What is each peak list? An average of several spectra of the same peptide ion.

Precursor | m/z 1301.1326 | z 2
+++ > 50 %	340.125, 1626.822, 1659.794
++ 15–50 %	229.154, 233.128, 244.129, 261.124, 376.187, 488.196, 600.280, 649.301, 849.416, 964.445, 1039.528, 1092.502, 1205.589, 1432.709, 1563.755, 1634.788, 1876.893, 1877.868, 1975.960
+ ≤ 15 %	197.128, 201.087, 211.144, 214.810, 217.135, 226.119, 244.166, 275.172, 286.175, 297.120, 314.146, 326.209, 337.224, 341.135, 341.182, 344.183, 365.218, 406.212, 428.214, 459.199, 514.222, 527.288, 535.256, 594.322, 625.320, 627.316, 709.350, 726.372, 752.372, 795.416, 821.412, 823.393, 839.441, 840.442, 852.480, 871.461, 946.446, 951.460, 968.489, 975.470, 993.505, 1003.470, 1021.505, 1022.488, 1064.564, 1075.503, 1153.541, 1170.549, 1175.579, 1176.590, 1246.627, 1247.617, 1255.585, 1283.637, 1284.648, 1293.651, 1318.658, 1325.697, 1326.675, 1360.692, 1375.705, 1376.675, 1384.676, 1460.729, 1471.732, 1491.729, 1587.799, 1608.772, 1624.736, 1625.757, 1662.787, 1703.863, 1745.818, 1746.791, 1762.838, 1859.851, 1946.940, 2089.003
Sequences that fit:
  EGVQIQNENQTLASITFQN[Deamidated]YFR (prob. 0.60)
  EGVQIQNEN[Deamidated]QTLASITFQNYFR (prob. 0.20)
  EGVQIQN[Deamidated]ENQTLASITFQNYFR (prob. 0.05)
Protein's organism: Escherichia coli
Annotated peaks, taking the likeliest candidate: 527.288: b5, 600.280: y4, 752.372: b7-NH3, 795.416: y13++, 1176.590: y9, 1247.617: y10, 1360.692: y11, 1608.772: b15-NH3, 1703.863: y14, 1946.940: y16

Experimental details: This one is from Escherichia coli. MS2 fragmentation method: HCD.